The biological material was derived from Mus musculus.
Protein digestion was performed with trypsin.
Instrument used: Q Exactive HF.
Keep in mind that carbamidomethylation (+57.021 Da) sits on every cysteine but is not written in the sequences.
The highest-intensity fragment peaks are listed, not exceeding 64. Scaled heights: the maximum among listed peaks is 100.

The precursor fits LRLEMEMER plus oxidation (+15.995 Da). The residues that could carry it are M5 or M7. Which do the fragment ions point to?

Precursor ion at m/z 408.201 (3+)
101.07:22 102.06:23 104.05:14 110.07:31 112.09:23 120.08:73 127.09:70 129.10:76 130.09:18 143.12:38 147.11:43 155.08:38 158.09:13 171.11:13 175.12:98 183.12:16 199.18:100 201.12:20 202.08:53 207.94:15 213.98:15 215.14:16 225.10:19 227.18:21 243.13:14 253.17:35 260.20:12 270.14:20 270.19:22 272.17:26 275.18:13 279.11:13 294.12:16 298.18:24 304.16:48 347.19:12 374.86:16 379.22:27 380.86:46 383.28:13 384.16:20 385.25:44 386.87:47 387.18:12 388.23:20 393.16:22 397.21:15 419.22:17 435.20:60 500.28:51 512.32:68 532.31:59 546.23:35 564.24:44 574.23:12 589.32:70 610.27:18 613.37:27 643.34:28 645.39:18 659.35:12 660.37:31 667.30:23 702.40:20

Putting the modification on M5 matches y3 at 435.20, y4 at 564.24 and b5 at 659.35; putting it on M7 does not. The position is M5, as in LRLEM(ox)EMER.

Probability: 0.99
Matched peaks:
* 102.06 = imm E
* 104.05 = imm M
* 112.09 = imm R-NH3
* 127.09 = b2-NH3 2+
* 158.09 = y1-NH3
* 175.12 = y1
* 253.17 = b2-NH3
* 270.19 = b2
* 304.16 = y2
* 383.28 = b3
* 386.87 = precursor-CH4SO 3+
* 435.20 = y3
* 512.32 = b4
* 546.23 = y4-H2O
* 564.24 = y4
* 659.35 = b5